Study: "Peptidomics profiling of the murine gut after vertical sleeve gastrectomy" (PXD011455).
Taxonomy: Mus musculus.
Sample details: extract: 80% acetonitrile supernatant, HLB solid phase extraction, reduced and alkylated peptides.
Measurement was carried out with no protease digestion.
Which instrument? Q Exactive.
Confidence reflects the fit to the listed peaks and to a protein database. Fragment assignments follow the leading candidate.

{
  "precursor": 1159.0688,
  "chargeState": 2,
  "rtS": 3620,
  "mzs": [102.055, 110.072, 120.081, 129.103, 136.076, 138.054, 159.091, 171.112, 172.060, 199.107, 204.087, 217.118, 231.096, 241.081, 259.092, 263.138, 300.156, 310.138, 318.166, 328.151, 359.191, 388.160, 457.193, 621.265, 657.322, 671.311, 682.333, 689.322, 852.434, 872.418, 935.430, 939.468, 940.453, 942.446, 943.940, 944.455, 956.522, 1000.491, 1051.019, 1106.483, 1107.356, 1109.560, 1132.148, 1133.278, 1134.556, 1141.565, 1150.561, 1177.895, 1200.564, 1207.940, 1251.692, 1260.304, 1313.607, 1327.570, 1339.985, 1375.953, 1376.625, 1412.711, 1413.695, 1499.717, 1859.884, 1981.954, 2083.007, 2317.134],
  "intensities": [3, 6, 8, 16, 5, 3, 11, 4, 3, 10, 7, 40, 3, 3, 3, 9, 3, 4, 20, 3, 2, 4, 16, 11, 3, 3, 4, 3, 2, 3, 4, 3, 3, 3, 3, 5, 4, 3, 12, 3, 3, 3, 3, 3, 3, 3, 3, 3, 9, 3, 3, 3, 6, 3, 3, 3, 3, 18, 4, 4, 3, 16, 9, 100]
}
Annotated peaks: {"102.055": "y1-H2O", "159.091": "W immonium", "171.112": "a2", "199.107": "b2", "217.118": "y2", "231.096": "TE internal", "241.081": "EE-H2O internal", "259.092": "EE internal", "300.156": "a3", "310.138": "b3-H2O", "318.166": "y3", "328.151": "b3", "359.191": "LGST internal", "388.160": "SGWG internal", "457.193": "b4", "657.322": "b12^2+", "682.333": "b6", "852.434": "b8", "935.430": "b18-NH3^2+", "939.468": "b9", "943.940": "b18^2+", "1000.491": "b19^2+", "1051.019": "b20^2+", "1150.561": "precursor-NH3^2+", "1200.564": "b11", "1412.711": "b13", "1499.717": "b14", "1981.954": "b19-H2O", "2083.007": "b20-H2O", "2317.134": "precursor"}
Rank 1: PTEEPKLGSTC(cam)LVSGWGSITPT (99%)
Modifications: carbamidomethylation on C11 | Chemical formula: C101H161N25O35S | Intensity explained: 69% | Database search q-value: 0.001 | Species: Mus musculus | Precursor neutral mass: 2316.123 Da | Order taken from the database: P1-T2, P5-K6, L7-G8, T10-C11, G15-S18, P21-T22